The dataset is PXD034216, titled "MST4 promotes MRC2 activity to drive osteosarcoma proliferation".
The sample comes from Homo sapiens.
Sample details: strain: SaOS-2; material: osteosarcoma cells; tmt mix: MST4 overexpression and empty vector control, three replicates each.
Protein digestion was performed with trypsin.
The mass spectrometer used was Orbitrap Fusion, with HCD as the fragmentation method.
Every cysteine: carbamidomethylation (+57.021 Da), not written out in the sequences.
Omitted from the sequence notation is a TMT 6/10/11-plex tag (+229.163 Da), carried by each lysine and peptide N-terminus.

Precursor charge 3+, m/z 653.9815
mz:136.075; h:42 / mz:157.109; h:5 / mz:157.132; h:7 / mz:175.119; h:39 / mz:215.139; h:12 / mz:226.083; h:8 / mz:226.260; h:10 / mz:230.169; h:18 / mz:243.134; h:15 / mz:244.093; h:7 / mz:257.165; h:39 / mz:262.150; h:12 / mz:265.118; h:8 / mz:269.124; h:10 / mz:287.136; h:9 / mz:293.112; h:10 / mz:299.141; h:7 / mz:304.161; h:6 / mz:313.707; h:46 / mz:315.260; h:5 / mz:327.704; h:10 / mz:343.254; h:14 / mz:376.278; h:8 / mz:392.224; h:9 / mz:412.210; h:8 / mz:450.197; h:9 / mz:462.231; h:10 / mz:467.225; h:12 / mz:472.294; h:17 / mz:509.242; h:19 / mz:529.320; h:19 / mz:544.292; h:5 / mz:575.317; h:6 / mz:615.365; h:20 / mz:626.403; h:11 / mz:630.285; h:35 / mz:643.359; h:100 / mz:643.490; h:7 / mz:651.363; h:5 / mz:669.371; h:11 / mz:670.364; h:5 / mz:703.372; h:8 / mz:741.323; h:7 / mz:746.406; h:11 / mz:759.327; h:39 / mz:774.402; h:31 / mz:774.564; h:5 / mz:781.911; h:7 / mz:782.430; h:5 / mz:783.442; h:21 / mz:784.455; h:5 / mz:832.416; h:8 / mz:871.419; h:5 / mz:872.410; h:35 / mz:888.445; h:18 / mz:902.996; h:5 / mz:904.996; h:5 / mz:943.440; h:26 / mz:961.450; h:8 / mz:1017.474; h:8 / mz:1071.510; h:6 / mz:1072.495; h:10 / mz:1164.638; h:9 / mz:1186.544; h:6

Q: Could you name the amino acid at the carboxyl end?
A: Arginine, symbol R.

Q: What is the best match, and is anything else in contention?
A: LEGNMNEALEYYER (almost certain)

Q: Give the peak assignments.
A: b4 = 643.36, imm. Y = 136.08, y5 = 759.33, y1 = 175.12, y4 = 630.29, y6 = 872.41, b5 = 774.40, y7 = 943.44, a4 = 615.37, b3 = 529.32, whole tag = 230.17, b6 = 888.45, b2 = 472.29, int LE = 243.13, b1 = 343.25, y3 = 467.23, int LE-28 = 215.14, a5 = 746.41, y8 = 1072.50, int EY = 293.11, y3-17 = 450.20, y2-17 = 287.14, b7 = 1017.47, int EY-28 = 265.12, int NE-18 = 226.08, y5-18 = 741.32, int NE = 244.09, y9 = 1186.54, y2 = 304.16, b8-17 = 1071.51, y1-18 = 157.11, b6-17 = 871.42, a1 = 315.26

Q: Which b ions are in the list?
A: b1, b2, b3, b4, b5, b6 and b7.